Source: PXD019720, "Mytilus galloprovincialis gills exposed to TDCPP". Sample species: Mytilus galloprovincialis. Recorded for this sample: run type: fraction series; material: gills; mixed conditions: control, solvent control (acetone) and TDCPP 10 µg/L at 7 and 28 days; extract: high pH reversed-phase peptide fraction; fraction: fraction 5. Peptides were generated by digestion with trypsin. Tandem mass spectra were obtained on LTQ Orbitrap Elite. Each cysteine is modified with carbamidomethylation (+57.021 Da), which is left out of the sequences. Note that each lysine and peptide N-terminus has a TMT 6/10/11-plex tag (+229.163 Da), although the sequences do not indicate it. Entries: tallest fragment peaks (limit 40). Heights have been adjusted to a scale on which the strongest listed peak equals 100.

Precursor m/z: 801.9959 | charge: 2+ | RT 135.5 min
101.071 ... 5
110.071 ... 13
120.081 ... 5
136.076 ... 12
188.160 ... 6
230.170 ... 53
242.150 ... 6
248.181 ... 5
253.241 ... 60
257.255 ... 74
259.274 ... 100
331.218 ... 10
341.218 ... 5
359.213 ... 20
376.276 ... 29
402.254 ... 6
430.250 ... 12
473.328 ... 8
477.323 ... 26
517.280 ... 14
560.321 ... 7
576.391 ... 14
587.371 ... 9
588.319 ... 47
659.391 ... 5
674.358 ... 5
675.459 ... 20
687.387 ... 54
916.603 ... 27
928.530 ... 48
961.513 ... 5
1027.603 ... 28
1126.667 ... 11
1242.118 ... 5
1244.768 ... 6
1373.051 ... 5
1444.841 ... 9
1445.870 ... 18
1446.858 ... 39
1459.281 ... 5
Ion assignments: 376.276 -> y1, 477.323 -> y2, 576.391 -> y3, 675.459 -> y4, 916.603 -> y6, 587.371 -> y9++, 1244.768 -> y10, 359.213 -> b1, 430.250 -> b2, 517.280 -> b3, 588.319 -> b4, 687.387 -> b5, 928.530 -> b7, 1027.603 -> b8, 1126.667 -> b9, 331.218 -> a1, 402.254 -> a2, 560.321 -> a4, 659.391 -> a5, 242.150 -> internal-LQ, 341.218 -> internal-VLQ, 101.071 -> imm Q, 230.170 -> cleaved tag
Likeliest peptide: EASAVLQVVTK
Probability correct: 99%
Monoisotopic mass: 1601.9758 Da
Backbone bonds with an ion: 9 of 10
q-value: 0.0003
Protein: Ribosomal protein S6 kinase (MGAL_10B027742, A0A8B6C8G8)
Protein positions: 508-518